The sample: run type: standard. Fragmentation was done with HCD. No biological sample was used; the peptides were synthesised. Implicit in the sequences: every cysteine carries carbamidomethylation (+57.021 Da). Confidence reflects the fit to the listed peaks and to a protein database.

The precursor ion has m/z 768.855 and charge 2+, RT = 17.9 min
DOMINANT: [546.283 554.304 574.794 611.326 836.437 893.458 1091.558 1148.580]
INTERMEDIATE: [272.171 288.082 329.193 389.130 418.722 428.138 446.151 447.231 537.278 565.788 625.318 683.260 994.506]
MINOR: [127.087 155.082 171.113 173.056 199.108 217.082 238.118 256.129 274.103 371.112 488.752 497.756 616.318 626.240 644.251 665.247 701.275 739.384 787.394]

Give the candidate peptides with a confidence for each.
{"DGDTGPTGPQGPQGPR": 0.99}

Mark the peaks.
int. GP-CO (127.087), int. GP (155.082), int. PT-CO (171.113), b2 (173.056), int. PT (199.108), int. DT (217.082), int. TGP-H2O (238.118), int. TGP (256.129), y2 (272.171), int. GDT (274.103), b3 (288.082), y3 (329.193), b4 (389.130), y8^2 (418.722), b5-H2O (428.138), b5 (446.151), y9^2 (447.231), y10-H2O^2 (488.752), y10^2 (497.756), y5-NH3 (537.278), y11^2 (546.283), y5 (554.304), y12-H2O^2 (565.788), y12^2 (574.794), y6 (611.326), y13-H2O^2 (616.318), y13^2 (625.318), b7-H2O (626.240), b7 (644.251), b8-H2O (683.260), b8 (701.275), y7 (739.384), y8 (836.437), y9 (893.458), y10 (994.506), y11 (1091.558), y12 (1148.580)

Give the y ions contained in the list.
y2, y3, y5, y6, y7, y8, y9, y10, y11, y12 and y13.

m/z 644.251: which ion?
Ion: b7. m/z: 644.251. Corresponds to the first 7 residues (DGDTGPT), charge 1+.

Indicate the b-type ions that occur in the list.
b2, b3, b4, b5, b7 and b8.